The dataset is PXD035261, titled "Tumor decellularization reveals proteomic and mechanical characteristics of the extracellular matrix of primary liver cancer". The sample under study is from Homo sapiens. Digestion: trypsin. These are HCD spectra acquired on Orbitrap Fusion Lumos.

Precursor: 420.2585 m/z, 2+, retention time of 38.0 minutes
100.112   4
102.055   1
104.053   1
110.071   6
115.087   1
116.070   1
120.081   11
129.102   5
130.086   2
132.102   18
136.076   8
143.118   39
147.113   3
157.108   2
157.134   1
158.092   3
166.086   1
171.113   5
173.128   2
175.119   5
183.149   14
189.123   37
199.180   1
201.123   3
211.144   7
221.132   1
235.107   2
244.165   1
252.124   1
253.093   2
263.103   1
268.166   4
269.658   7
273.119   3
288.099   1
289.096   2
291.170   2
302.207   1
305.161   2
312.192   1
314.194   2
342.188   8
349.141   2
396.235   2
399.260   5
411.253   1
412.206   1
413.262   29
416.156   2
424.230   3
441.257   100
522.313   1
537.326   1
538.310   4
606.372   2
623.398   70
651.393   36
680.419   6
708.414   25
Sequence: RGGAVPIGI
Chance of being right: 99%
Runners-up: none close
Modified residues: none; Calculated monoisotopic mass: 838.5025 Da; Mass error: -0.0 ppm; Matched intensity: 75%; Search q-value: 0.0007; Neutral mass: 838.502 Da
Peaks accounted for: b5 = 441.257; a7 = 623.398; y2 = 189.123; b7 = 651.393; a5 = 413.262; b8 = 708.414; y1 = 132.102; internal-PI-CO = 183.149; b4 = 342.188; internal-PI = 211.144; b6++ = 269.658; a8 = 680.419; y4 = 399.260; y2-H2O = 171.113; b6 = 538.310; internal-AVP = 268.166; b5-NH3 = 424.230; a4 = 314.194; y3 = 302.207; b5++ = 221.132; precursor-H2O++ = 411.253